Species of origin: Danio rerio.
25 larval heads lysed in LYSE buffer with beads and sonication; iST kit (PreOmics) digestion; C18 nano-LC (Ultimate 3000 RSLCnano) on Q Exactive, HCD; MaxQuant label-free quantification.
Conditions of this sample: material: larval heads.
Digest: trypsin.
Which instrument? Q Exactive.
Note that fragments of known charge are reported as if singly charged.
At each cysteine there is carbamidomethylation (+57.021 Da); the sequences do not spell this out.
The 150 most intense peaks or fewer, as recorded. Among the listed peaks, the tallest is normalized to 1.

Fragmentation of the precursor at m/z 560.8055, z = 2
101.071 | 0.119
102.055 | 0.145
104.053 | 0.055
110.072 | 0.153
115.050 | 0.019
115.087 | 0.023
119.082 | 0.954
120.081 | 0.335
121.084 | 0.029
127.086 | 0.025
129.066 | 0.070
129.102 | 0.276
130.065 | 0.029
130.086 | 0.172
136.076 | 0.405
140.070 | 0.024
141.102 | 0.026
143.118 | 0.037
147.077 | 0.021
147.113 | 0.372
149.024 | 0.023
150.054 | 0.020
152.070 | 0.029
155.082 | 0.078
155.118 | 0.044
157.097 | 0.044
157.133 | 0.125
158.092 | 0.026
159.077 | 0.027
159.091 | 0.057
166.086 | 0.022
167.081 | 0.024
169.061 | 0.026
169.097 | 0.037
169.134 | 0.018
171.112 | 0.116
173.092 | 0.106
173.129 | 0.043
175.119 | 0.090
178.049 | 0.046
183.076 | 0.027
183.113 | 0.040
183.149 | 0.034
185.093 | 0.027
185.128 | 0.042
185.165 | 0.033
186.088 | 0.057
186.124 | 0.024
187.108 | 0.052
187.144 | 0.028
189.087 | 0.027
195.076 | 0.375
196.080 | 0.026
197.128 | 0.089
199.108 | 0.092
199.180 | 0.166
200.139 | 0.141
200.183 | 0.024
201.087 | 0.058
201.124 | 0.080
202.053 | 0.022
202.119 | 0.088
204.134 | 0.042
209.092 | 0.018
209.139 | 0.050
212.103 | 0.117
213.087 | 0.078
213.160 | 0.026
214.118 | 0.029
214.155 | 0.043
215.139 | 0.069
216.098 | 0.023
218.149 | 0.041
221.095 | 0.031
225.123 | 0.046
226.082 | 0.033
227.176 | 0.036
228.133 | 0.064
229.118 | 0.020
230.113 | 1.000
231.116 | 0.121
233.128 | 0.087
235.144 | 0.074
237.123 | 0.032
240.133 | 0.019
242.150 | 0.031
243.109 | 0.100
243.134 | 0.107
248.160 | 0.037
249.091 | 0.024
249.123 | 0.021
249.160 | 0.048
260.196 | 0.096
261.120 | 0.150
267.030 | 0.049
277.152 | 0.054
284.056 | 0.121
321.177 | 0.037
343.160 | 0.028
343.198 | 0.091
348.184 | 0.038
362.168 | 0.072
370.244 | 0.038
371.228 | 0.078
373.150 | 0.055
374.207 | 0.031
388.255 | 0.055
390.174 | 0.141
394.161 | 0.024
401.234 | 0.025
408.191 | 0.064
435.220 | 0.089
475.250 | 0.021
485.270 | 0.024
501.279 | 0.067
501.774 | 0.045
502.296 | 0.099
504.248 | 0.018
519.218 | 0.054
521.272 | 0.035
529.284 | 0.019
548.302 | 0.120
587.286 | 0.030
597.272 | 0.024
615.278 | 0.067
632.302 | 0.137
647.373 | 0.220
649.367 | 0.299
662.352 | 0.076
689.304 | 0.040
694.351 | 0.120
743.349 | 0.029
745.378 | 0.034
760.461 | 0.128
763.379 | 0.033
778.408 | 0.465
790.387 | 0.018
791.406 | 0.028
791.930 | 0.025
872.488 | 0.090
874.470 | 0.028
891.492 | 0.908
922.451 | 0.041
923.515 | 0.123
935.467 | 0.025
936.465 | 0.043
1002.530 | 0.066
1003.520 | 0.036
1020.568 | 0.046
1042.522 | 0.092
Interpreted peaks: y1 +K = 147.113; y2 +I = 260.196; y3 +Q = 388.255; y4 +N = 502.296; y5 +F = 649.367; y6 +E = 778.408; y7 +L = 891.492; b2 +TQ = 230.113; b3 +L = 343.198; y1-H2O = 129.102; y1-NH3 = 130.086; y3-H2O = 370.244; y3-NH3 = 371.228; y4-NH3 = 485.270; y7-NH3 = 874.470; y8-NH3 = 1002.530; y8-H2O 2+ = 501.279; b2-H2O = 212.103; b2-NH3 = 213.087; a2 = 202.119; internal FNQ = 390.174; internal LEFN = 504.248; internal EFNQ = 519.218; immonium Q = 101.071; immonium E = 102.055; immonium F = 120.081; immonium F isotope = 121.084; b2 isotope = 231.116
Candidates:
* TQLEFNQIK | very high, 99%
PTMs: none | Monoisotopic mass: 1119.5924 Da | Precursor error: +3.6 ppm | Intensity explained: 40% | Bond coverage: 7 of 8 | Source protein: Myosin heavy chain 7-like isoform X1 (myh7l, A0AC58H620) | Species: Danio rerio | Observed mass: 1119.596 Da